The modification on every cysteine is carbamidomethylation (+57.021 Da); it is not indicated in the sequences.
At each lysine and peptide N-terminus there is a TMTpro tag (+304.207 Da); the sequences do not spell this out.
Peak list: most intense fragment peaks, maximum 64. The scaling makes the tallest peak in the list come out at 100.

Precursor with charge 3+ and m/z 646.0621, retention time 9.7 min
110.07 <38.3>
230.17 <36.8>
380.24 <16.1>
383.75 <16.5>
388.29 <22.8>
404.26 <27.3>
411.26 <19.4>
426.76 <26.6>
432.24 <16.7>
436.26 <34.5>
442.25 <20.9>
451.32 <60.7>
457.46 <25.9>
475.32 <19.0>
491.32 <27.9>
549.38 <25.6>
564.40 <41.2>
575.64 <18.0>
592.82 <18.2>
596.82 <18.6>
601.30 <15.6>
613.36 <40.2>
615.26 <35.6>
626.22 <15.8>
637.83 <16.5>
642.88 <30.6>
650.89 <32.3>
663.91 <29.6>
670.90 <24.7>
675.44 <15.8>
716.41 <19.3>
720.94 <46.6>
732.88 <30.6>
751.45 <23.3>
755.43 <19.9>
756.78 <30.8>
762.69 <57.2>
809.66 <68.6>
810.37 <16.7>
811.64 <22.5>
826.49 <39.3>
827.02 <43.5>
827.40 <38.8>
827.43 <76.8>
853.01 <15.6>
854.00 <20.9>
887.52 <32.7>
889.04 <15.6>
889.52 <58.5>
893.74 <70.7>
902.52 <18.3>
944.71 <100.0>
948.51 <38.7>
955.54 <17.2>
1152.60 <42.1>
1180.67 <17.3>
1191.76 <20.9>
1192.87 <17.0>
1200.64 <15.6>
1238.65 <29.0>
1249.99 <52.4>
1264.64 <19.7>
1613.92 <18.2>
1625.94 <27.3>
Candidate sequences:
1) MKLEDFIK | 0.90
Modified residues: only the fixed ones | Elemental formula: C71[13C]21H153N13[15N]6O22S | Calculated monoisotopic mass: 1935.1685 Da | Error: -2.1 ppm | Backbone bonds with an ion: 6 of 7 | Order taken from the database: K2-L3
Labelled peaks:
* 451.32 = y(1)
* 564.40 = y(2)
* 826.49 = y(4)
* 955.54 = y(5)
* 436.26 = b(1)
* 491.32 = b(3)++
* 613.36 = b(5)++

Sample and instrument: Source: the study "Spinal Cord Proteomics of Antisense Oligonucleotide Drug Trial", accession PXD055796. The sample was prepared from Homo sapiens. Sample conditions: run type: fraction series; material: spinal cord tissue; extract: high-pH reversed-phase peptide fraction; fraction: 24. Digestion was done with trypsin. Fragmentation by HCD; spectra measured on Orbitrap Astral.